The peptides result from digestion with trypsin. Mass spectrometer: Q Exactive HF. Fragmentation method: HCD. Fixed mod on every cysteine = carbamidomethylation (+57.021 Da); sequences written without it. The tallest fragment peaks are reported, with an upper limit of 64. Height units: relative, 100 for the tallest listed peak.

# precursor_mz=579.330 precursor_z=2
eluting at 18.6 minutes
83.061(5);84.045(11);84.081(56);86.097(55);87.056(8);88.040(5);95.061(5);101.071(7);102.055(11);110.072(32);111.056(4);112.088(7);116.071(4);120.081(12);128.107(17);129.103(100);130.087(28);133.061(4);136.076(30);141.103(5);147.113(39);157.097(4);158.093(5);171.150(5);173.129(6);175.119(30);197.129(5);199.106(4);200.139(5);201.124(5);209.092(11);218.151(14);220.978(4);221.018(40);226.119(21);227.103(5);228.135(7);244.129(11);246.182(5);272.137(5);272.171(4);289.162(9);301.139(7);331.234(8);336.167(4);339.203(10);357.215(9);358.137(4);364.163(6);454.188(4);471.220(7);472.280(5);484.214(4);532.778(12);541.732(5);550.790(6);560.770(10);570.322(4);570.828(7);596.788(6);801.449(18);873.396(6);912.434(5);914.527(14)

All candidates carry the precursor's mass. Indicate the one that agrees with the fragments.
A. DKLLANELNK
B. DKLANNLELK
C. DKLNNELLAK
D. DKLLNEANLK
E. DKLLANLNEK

C; DKLNNELLAK. b and y ions with a match: 5 for A, 5 for B, 7 for C, 5 for D and 5 for E.

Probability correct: 99%
Peak labels: 147.11 (y1) | 218.15 (y2) | 331.23 (y3) | 801.45 (y7) | 914.53 (y8) | 244.13 (b2) | 357.22 (b3) | 129.10 (y1-H2O) | 130.09 (y1-NH3) | 200.14 (y2-H2O) | 201.12 (y2-NH3) | 226.12 (b2-H2O) | 227.10 (b2-NH3) | 339.20 (b3-H2O) | 88.04 (a1) | 570.32 (prec-H2O^2+) | 358.14 (internal NNE) | 471.22 (internal LNNE) | 84.05 (immonium E-H2O) | 84.08 (immonium K-NH3) | 86.10 (immonium L/I) | 87.06 (immonium N) | 102.06 (immonium E)